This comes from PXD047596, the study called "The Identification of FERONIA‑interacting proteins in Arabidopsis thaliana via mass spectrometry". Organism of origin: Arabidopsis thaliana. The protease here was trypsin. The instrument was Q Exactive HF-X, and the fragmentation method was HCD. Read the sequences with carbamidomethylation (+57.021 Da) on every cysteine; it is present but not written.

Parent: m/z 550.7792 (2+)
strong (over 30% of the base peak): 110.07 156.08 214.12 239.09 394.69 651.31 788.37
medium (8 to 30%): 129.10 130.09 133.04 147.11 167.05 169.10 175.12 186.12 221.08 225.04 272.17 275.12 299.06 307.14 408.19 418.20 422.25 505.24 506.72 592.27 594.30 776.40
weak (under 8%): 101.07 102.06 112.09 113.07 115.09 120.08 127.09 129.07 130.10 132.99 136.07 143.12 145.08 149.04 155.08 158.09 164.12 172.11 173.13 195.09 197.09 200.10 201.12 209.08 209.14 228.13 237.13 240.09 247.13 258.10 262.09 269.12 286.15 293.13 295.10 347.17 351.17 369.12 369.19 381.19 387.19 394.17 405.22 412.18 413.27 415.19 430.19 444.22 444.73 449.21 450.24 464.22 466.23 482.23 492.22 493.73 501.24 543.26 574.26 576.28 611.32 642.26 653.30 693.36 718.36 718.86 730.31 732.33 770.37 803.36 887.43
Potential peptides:
- VNVHGSVTCK (prob. 99%)
Molecular formula: C45H77N15O15S; Monoisotopic mass: 1099.5444 Da; Precursor error: -0.5 ppm; Cleavages seen: 8 of 9; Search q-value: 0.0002; Precursor neutral mass: 1099.544 Da; Stretches of unproven order: G5-S6
Interpreted peaks:
110.07 imm(H)
129.10 y1-H2O+
130.09 y1-NH3+
133.04 imm(C(cam))
147.11 y1+
173.13 internal VT-CO
186.12 a2+
195.09 internal HG
197.09 b2-NH3+
201.12 internal VT
209.14 internal VH-CO
214.12 b2+
237.13 internal VH
262.09 internal TC
307.14 y2+
351.17 internal NVH
381.19 internal VHGS
394.69 y7++
408.19 y3+
422.25 a4+
444.22 y8++
450.24 b4+
501.24 y9++
576.28 b6-H2O+
594.30 b6+
651.31 y6+
776.40 b8-H2O+
788.37 y7+
887.43 y8+